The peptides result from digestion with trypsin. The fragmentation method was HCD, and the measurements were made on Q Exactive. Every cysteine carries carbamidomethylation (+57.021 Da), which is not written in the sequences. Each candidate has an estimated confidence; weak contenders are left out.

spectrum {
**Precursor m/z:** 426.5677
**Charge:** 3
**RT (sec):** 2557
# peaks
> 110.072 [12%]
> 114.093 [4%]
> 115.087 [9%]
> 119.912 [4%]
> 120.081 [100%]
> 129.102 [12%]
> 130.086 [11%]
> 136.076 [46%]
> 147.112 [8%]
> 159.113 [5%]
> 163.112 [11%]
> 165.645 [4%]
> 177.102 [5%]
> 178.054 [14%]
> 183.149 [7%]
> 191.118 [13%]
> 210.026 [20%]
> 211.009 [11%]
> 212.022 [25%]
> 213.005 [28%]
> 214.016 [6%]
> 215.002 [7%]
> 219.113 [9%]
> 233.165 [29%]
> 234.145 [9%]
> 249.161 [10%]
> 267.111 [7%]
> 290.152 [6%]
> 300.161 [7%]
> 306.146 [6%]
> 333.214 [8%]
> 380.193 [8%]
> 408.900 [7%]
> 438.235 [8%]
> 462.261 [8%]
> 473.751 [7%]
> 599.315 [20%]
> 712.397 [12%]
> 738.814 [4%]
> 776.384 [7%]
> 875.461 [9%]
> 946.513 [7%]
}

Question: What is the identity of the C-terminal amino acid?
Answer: K, that is, lysine.

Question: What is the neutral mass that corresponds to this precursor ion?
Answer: 1276.681 Da [(m/z − 1.00728) × 3].

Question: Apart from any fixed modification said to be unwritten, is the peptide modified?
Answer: No, none.

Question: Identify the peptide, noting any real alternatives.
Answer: LFAAYLHEVSK
ID confidence: 99%

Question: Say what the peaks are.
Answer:
* 110.072 = imm(H)
* 120.081 = imm(F)
* 129.102 = y1-H2O
* 130.086 = y1-NH3
* 136.076 = imm(Y)
* 147.112 = y1
* 191.118 = internal-FA-CO
* 219.113 = internal-FA
* 233.165 = a2
* 234.145 = y2
* 267.111 = internal-HE
* 290.152 = internal-FAA
* 300.161 = y5 2+
* 306.146 = internal-AAY
* 333.214 = y3
* 380.193 = internal-LHE
* 438.235 = y7 2+
* 462.261 = y4
* 473.751 = y8 2+
* 599.315 = y5
* 712.397 = y6
* 875.461 = y7

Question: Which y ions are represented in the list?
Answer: y1, y2, y3, y4, y5, y6, y7 and y8.

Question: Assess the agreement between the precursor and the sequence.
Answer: Referenced to the computed m/z of 426.5678, the error is -0.2 ppm.